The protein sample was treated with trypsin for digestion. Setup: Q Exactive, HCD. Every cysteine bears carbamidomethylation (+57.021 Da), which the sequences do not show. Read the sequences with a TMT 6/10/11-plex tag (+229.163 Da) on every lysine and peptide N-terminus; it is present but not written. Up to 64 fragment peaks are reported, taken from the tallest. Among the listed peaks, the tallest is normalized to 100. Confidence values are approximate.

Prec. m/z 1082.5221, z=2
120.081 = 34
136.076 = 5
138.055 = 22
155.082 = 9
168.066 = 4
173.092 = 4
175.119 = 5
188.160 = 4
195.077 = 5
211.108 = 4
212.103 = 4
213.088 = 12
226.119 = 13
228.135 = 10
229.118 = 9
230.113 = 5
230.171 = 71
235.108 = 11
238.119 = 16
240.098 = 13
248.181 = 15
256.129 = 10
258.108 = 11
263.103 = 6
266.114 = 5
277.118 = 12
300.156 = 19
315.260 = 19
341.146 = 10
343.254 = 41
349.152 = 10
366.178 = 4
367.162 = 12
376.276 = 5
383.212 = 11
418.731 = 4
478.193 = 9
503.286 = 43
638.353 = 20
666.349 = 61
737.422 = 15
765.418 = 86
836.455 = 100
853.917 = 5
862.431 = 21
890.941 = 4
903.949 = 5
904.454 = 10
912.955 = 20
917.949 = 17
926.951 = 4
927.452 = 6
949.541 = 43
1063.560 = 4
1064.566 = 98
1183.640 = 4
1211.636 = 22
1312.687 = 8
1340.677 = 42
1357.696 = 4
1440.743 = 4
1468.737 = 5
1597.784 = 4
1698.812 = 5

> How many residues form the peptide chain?
17 amino acid residues.

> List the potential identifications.
* LCYVALDFEQEM[Oxidation]ATAAS 90%

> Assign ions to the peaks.
343.254 b1 +L; 503.286 b2 +C; 666.349 b3 +Y; 765.418 b4 +V; 836.455 b5 +A; 949.541 b6 +L; 1064.566 b7 +D; 1211.636 b8 +F; 1340.677 b9 +E; 1468.737 b10 +Q; 1597.784 b11 +E; 230.113 y3-H2O; 315.260 a1; 638.353 a3; 737.422 a4; 1183.640 a8; 1312.687 a9; 1440.743 a10; 155.082 int(AT-H2O); 173.092 int(AT); 229.118 int(LD); 235.108 int(DF-CO); 240.098 int(EQ-H2O); 258.108 int(EQ); 263.103 int(DF); 277.118 int(FE); 300.156 int(ALD); 120.081 imm. F; 136.076 imm. Y; 230.171 whole tag

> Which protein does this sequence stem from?
Actin, cytoplasmic 2 (ACTG1, P63261), residues 216 to 232; it is shared, with other genes numbering 2.

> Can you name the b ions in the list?
b1, b2, b3, b4, b5, b6, b7, b8, b9, b10 and b11.